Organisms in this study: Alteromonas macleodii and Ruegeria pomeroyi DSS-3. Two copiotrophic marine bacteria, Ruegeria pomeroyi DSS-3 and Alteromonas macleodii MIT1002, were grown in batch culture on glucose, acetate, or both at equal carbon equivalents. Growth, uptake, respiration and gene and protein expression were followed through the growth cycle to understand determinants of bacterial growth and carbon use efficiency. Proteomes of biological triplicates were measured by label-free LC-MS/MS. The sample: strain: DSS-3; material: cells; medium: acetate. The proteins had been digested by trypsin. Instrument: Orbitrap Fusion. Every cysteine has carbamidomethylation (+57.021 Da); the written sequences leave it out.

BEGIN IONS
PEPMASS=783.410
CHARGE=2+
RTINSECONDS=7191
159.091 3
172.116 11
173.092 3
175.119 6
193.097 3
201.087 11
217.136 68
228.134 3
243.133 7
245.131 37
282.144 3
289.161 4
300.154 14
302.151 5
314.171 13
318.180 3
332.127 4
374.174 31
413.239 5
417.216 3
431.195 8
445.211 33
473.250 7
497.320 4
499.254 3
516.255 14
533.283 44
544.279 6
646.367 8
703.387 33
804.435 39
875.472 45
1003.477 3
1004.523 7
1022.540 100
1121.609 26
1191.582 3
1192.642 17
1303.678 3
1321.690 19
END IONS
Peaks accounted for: 175.12 (y1+), 289.16 (y3+), 533.28 (y5+), 646.37 (y6+), 703.39 (y7+), 804.44 (y8+), 875.47 (y9+), 1022.54 (y10+), 1121.61 (y11+), 1192.64 (y12+), 1321.69 (y13+), 245.13 (b2+), 374.17 (b3+), 445.21 (b4+), 544.28 (b5+), 516.26 (y5-NH3+), 1004.52 (y10-H2O+), 1303.68 (y13-H2O+), 217.14 (a2+), 417.22 (a4+), 173.09 (int(AT)), 201.09 (int(EA)), 243.13 (int(IE)), 282.14 (int(EAV-H2O)), 300.15 (int(EAV)), 302.15 (int(PFG)), 314.17 (int(IEA)), 318.18 (int(AVF)), 413.24 (int(IEAV))
Candidate peptides:
  MIEAVFATGLPFGGR	99%
Monoisotopic mass: 1564.8072 Da
Bond coverage: 11 of 14
Protein: Inositol-1-monophosphatase (SPO3012, Q5LP40)
Residues: 150-164
Species: Ruegeria pomeroyi
Observed mass: 1564.805 Da